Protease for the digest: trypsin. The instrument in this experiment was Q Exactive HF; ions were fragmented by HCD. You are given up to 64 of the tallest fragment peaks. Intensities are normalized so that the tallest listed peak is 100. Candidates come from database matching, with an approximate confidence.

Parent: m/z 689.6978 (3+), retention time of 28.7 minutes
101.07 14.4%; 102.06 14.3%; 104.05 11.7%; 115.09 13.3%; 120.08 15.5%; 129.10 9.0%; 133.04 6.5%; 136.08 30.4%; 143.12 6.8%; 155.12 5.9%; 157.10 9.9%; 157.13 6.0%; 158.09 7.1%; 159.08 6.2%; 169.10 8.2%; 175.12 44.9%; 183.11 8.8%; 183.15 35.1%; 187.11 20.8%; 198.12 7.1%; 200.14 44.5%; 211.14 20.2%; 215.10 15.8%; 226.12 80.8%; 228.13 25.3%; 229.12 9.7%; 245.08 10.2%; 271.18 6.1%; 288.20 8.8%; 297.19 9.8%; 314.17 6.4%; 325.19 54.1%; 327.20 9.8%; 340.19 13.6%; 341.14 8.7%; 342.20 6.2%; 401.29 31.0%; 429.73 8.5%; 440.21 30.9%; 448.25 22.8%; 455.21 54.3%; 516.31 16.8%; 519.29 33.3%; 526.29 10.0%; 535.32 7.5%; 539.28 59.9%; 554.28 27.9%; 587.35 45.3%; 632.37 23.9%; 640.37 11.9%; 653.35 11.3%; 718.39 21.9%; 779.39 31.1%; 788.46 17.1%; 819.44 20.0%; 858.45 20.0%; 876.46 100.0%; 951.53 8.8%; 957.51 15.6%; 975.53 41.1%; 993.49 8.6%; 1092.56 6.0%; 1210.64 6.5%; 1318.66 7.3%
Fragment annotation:
876.46: y8
226.12: int. PQ
539.28: b5
455.21: int. PIED
325.19: int. PQV
587.35: y5
175.12: y1
200.14: int. QV-CO
975.53: y9
183.15: int. PI-CO
401.29: y3
440.21: b4
554.28: int. PIEDV
228.13: int. QV
718.39: y6
187.11: a2
211.14: int. PI
819.44: y7
858.45: y8-H2O
516.31: y4
215.10: b2
957.51: y9-H2O
101.07: imm. Q
102.06: imm. E
340.19: int. PIE
104.05: imm. M
653.35: int. PIEDVV
245.08: int. ED
157.10: int. VG
229.12: int. DL
129.10: int. VG-CO
288.20: y2
341.14: int. DPQ
993.49: b9
429.73: y8-H2O^2+
535.32: int. PQVPI
1318.66: y12
198.12: int. PQ-CO
158.09: y1-NH3
314.17: int. DVV
159.08: int. GT
342.20: int. DLI
271.18: y2-NH3
1092.56: b10
Proposed sequence: VDPQVPIEDVVGTMADLIR (99%)
Monoisotopic mass: 2066.0718 Da
Matched intensity: 78%
Bond coverage: 14 of 18
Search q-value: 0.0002
Observed mass: 2066.072 Da
Stretches of unproven order: V1-D2, P3-Q4, P6-I7, E8-D9